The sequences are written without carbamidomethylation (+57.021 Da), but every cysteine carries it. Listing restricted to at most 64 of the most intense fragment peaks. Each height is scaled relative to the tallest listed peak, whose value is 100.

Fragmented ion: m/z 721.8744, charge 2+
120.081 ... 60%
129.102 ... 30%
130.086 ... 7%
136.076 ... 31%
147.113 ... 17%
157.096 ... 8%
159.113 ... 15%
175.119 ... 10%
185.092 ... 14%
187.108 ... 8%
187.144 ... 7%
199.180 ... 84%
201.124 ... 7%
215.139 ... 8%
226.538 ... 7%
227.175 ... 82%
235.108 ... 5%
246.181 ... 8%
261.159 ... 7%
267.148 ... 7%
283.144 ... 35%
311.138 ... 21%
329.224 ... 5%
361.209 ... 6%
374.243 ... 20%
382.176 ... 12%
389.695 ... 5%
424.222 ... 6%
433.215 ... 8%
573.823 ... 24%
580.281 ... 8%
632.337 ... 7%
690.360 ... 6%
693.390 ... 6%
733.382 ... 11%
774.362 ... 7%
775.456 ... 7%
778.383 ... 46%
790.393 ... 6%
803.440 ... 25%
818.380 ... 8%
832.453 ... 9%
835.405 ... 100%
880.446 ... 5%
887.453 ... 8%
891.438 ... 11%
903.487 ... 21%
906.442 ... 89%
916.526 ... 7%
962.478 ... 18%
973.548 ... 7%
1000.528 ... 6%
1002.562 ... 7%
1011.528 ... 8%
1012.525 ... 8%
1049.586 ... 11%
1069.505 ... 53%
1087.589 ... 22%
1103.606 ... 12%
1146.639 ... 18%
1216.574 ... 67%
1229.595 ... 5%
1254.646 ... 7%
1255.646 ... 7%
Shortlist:
1) IIFYAGPTFSNGR	0.99
Chemical formula: C68H99N17O18
Error: -0.8 ppm
Share of listed intensity explained: 63%
From protein: Hydro-lyase family enzyme, Fe-S type, tartrate/fumarate subfamily (Ferpe_0623, H9UB59)
Position in protein: 56-68
Observed mass: 1441.734 Da
What each peak is:
imm. F	120.081
imm. Y	136.076
y1	175.119
a2	199.180
b2	227.175
int. YA	235.108
int. IF	261.159
int. FY-CO	283.144
int. FY	311.138
b3	374.243
int. FYA	382.176
y7++	389.695
int. IFY	424.222
y4	433.215
y5	580.281
y7	778.383
y8-NH3	818.380
y8	835.405
y9	906.442
y10	1069.505
y11	1216.574
Apparently also in the isolation window: ISRFEGLIGNIATNDTVDVK, charge 3, m/z 721.39; its peaks: y1 147.113, b2 201.124, y2 246.181, y3 361.209, b6 690.360, y7 790.393, b7 803.440, y8 891.438, b8 916.526, y9 962.478, b9 973.548, b10 1087.589

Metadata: The sample under study is from Fervidobacterium pennivorans DSM 9078. Experimental condition: strain: DSM 9078; genome: CP003260. The peptides come from proteins digested with trypsin. The data come from Orbitrap Exploris 480.